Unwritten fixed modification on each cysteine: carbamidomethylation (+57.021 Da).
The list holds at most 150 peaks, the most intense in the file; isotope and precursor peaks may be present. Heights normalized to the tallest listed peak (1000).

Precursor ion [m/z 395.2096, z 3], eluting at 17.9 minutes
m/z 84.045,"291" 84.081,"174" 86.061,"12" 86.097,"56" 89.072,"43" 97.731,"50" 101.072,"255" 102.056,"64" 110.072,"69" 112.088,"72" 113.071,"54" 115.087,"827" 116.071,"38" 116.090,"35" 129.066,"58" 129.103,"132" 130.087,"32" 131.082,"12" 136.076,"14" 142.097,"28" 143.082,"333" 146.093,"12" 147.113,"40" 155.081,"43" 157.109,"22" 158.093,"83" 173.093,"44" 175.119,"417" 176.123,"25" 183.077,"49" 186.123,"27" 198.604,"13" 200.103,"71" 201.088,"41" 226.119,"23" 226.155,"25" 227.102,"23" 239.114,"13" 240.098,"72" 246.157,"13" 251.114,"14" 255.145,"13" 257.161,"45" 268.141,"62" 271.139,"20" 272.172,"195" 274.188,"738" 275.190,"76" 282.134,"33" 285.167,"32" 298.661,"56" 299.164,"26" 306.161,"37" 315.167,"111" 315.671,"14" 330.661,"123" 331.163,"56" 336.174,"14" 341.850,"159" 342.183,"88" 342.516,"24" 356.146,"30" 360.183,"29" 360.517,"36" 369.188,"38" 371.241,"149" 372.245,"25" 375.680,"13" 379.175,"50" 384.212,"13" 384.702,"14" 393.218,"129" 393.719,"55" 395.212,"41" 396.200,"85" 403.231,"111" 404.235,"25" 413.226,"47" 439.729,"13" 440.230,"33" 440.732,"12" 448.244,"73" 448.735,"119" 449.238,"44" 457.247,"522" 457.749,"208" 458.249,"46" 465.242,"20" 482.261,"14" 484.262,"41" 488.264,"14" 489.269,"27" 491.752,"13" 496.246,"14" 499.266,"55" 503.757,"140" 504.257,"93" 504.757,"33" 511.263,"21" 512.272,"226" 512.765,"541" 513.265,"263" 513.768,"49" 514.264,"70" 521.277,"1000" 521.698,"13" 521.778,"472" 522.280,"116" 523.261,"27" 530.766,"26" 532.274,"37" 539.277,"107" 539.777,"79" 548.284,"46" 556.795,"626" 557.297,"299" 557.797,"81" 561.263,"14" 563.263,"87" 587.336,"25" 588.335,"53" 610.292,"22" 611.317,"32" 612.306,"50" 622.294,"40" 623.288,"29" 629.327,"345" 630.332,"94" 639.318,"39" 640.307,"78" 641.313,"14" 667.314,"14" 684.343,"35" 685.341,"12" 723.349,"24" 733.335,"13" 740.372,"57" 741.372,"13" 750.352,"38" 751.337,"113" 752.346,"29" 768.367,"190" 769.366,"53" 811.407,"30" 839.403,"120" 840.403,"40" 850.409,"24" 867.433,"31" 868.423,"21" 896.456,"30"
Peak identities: 175.119 (y1 +R), 274.188 (y2 +V), 403.231 (y3 +E), 532.274 (y4 +E), 629.327 (y5 +P), 315.167 (y5++), 393.218 (y6++ +R), 457.247 (y7++ +Q), 521.277 (y8++ +Q), 556.795 (y9++ +A), 143.082 (b2 +AA), 271.139 (b3 +Q), 157.109 (y1-H2O), 158.093 (y1-NH3), 257.161 (y2-NH3), 514.264 (y4-H2O), 611.317 (y5-H2O), 612.306 (y5-NH3), 306.161 (y5-H2O++), 384.212 (y6-H2O++), 384.702 (y6-NH3++), 896.456 (y7-NH3), 448.244 (y7-H2O++), 448.735 (y7-NH3++), 512.272 (y8-H2O++), 512.765 (y8-NH3++), 548.284 (y9-NH3++), 115.087 (a2), 395.212 (prec+++), 200.103 (int. AQ), 227.102 (int. PE), 285.167 (int. QR), 356.146 (int. PEE), 413.226 (int. QQR), 484.262 (int. AQQR), 511.263 (int. QRPE), 84.045 (immonium E-H2O), 101.072 (immonium Q), 102.056 (immonium E), 112.088 (immonium R-NH3), 116.090 (a2 M+1), 176.123 (y1 M+1), 275.190 (y2 M+1), 315.671 (y5++ M+1), 393.719 (y6++ M+1), 404.235 (y3 M+1), 449.238 (y7-NH3++ M+1), 457.749 (y7++ M+1), 458.249 (y7++ M+2), 513.265 (y8-NH3++ M+1), 513.768 (y8-NH3++ M+2), 521.778 (y8++ M+1), 522.280 (y8++ M+2), 557.297 (y9++ M+1), 557.797 (y9++ M+2), 630.332 (y5 M+1)
Rank 1: AAQQRPEEVR, 99%
Mods: none; Calculated mass: 1182.6105 Da; Precursor error: -3.0 ppm; Matched intensity: 68%; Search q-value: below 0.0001; Stretches of unproven order: none

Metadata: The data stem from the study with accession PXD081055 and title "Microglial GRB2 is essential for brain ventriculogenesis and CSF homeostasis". In terms of species, the sample is from Mus musculus. Conditions of this sample: material: whole brain; genotype: wild type (Grb2 fl/fl control). The protein sample was treated with trypsin for digestion. Mass spectrometer Q Exactive Plus, fragmentation HCD.